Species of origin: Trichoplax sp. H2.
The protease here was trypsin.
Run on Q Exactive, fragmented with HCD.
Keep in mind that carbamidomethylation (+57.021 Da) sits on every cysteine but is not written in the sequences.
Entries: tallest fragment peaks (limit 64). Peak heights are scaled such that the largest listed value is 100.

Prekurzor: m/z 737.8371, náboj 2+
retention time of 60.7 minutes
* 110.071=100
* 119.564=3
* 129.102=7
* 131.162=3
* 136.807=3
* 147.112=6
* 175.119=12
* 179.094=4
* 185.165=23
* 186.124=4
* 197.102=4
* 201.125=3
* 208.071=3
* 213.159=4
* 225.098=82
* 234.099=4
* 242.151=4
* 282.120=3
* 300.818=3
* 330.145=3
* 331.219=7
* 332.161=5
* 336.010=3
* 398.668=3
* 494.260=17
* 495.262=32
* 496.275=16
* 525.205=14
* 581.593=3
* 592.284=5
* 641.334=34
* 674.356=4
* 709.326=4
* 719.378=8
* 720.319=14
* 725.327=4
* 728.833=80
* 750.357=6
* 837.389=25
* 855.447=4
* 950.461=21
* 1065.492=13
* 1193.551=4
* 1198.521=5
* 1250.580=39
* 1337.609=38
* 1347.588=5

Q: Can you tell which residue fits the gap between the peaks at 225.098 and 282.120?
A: Observed 57.022, residue mass 57.021, matched to glycine (G).

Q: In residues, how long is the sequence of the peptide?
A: Residues: 14.

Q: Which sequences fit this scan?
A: HSGQDLSSAGSCLR, 99%

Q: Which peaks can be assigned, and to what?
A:
110.07  immonium H
175.12  y1
197.10  a2
201.13  int LS
225.10  b2
282.12  b3
525.21  b5
592.28  y5
725.33  b7
728.83  p-18^2
750.36  y7
837.39  y8
950.46  y9
1065.49  y10
1193.55  y11
1250.58  y12
1337.61  y13

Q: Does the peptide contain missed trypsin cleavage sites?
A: It has none.

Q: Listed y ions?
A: y1, y5, y7, y8, y9, y10, y11, y12 and y13.

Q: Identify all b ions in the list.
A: b2, b3, b5 and b7.

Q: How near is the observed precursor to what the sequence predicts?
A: The m/z should be 737.8388 in theory, so the error is -2.3 ppm.